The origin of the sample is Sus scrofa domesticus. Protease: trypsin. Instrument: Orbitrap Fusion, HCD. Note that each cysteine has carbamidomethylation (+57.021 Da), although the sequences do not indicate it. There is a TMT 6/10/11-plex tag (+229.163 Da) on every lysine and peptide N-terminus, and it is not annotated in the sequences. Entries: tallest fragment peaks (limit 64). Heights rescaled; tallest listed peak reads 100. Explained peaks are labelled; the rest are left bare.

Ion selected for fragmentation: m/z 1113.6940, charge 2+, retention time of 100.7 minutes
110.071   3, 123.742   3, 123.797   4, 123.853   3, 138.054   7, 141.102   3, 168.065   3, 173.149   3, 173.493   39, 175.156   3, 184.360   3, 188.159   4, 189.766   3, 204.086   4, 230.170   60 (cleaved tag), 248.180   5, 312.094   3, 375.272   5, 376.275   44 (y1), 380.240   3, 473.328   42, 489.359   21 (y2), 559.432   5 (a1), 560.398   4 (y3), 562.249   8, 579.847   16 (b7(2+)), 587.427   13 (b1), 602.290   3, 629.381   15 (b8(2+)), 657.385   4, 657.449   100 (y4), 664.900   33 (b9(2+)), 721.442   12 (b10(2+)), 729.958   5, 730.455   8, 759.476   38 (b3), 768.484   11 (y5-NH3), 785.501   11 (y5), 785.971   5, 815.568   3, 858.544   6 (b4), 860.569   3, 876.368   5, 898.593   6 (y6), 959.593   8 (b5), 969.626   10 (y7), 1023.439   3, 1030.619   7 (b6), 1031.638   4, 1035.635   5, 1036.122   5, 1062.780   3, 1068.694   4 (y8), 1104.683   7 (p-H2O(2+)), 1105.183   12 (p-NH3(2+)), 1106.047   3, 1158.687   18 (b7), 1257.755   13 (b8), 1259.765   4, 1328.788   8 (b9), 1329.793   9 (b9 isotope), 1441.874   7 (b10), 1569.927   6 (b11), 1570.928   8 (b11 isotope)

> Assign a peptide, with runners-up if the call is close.
KGDVTAQVALQPALK (0.99)

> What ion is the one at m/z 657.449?
The ion at m/z 657.449 is y4, corresponding to the last 4 residues (PALK), charge 1+.

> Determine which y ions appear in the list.
y1, y2, y3, y4, y5, y6, y7 and y8.